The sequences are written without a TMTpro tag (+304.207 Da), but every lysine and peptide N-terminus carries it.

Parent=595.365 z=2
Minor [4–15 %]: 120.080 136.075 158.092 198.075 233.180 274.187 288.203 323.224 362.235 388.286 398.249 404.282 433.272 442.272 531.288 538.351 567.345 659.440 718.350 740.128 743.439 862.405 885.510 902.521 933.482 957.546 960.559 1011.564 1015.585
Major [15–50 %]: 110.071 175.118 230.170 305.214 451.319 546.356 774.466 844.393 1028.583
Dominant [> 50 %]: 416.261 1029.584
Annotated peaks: 158.092 = y1-NH3, 175.118 = y1, 288.203 = y2, 305.214 = intact tag, 362.235 = b1, 398.249 = y3-H2O, 416.261 = y3, 433.272 = b2, 531.288 = y4, 546.356 = b3, 659.440 = b4, 774.466 = b5, 902.521 = b6
Likeliest peptide: GALLDQIR
ID confidence: 0.99
Theoretical neutral mass: 1188.7151 Da | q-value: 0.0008 | From protein: Actin nucleation-promoting factor WAS (Was, P70315) | Residues: 450-457 | Protein's organism: Mus musculus | Measured neutral mass: 1188.715 Da | Residues the ladder does not order: none

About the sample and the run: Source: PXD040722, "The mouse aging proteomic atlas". The biological material was derived from Mus musculus. Recorded for this sample: strain: C57BL/6J; genotype: wild type; mixed in run: ages 6, 15, 24 and 30 months. The sample was digested using trypsin. Instrument used: Orbitrap Fusion Lumos.